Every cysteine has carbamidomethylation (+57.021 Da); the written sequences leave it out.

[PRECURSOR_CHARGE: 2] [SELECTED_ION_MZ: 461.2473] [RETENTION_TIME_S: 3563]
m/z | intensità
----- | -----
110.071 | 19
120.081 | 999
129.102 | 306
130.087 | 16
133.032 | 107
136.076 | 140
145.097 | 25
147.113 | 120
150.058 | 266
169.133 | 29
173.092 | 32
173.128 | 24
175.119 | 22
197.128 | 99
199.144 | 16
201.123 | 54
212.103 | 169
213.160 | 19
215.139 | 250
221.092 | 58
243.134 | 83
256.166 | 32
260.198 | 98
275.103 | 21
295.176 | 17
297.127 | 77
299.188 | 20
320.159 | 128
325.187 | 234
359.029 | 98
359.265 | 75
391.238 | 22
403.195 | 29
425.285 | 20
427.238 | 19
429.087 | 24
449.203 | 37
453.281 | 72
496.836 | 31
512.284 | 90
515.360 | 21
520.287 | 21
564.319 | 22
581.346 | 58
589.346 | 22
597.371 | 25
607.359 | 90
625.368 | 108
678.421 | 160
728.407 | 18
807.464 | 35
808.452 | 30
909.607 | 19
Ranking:
- ATKPNLFM (prob. 0.95)
Molecular formula: C42H68N10O11S
Calculated mass: 920.4790 Da
Share of listed intensity explained: 44%
Bond coverage: 4 of 7
Neutral mass: 920.480 Da
Assignments:
immonium F: 120.081
a2: 145.097
y1: 150.058
b2: 173.092
y2: 297.127
int. PNL: 325.187
int. KPNL: 453.281
b5: 512.284
a6: 597.371
b6-H2O: 607.359
b6: 625.368

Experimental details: Organism: Solanum lycopersicum. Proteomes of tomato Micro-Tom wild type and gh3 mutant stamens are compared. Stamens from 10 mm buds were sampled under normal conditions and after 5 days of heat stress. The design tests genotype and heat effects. Sample details: strain: Micro-Tom; material: stamens from 10 mm floral buds. Cleaved with trypsin. Spectra from Q Exactive.